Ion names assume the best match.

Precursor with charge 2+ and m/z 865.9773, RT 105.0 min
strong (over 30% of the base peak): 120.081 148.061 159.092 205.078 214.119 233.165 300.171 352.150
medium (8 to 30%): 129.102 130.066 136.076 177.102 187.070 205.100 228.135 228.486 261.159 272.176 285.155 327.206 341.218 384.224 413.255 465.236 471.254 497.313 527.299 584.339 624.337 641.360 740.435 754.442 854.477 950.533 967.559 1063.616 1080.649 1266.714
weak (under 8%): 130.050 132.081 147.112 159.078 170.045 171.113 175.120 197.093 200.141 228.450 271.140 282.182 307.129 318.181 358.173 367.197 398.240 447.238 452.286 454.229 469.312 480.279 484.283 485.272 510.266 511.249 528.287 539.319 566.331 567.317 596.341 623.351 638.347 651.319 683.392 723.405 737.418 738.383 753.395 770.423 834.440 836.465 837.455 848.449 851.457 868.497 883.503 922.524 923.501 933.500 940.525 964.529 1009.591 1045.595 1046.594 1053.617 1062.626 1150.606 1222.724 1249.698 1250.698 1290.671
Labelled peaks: 148.061 y(1) +E | 205.078 y(2) +G | 352.150 y(3) +F | 465.236 y(4) +I | 651.319 y(5) +W | 214.119 b(2) +VN | 327.206 b(3) +L | 384.224 b(4) +G | 497.313 b(5) +L | 584.339 b(6) +S | 641.360 b(7) +G | 740.435 b(8) +V | 854.477 b(9) +N | 967.559 b(10) +I | 1080.649 b(11) +L | 1266.714 b(12) +W | 130.050 y(1)-H2O | 187.070 y(2)-H2O | 197.093 b(2)-NH3 | 367.197 b(4)-NH3 | 480.279 b(5)-NH3 | 566.331 b(6)-H2O | 567.317 b(6)-NH3 | 623.351 b(7)-H2O | 624.337 b(7)-NH3 | 723.405 b(8)-NH3 | 836.465 b(9)-H2O | 837.455 b(9)-NH3 | 950.533 b(10)-NH3 | 1062.626 b(11)-H2O | 1063.616 b(11)-NH3 | 1249.698 b(12)-NH3 | 469.312 a(5) | 171.113 int LG | 200.141 int NL-CO | 228.135 int NL | 233.165 int IF-CO | 261.159 int IF | 271.140 int GVN | 272.176 int LW-CO | 285.155 int NLG | 300.171 int LW | 318.181 int IFG | 341.218 int NIL | 358.173 int SGVN | 398.240 int NLGL | 413.255 int ILW | 447.238 int WIF | 527.299 int NILW | 120.081 F immonium | 159.092 W immonium | 1250.698 b(12)-NH3+i
Best candidate: VNLGLSGVNILWIFGE
Reliability: strong
Other contenders: NVLGLSGVNILWIFGE - very weak
Explained intensity: 75%
Protein: Transmembrane protein 209 (TMEM209, Q96SK2)
Position in protein: 546-561
Taxon: Homo sapiens
Order not fixed by the main ion series: V1-N2

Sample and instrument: Taxonomy: Homo sapiens. Conditions of this sample: strain: HEK-293T; material: nuclear extract; extract: mNeonGreen-Trap immunoprecipitation. The enzyme used for digestion was trypsin. Spectra were acquired by HCD fragmentation; the instrument was Orbitrap Exploris 480.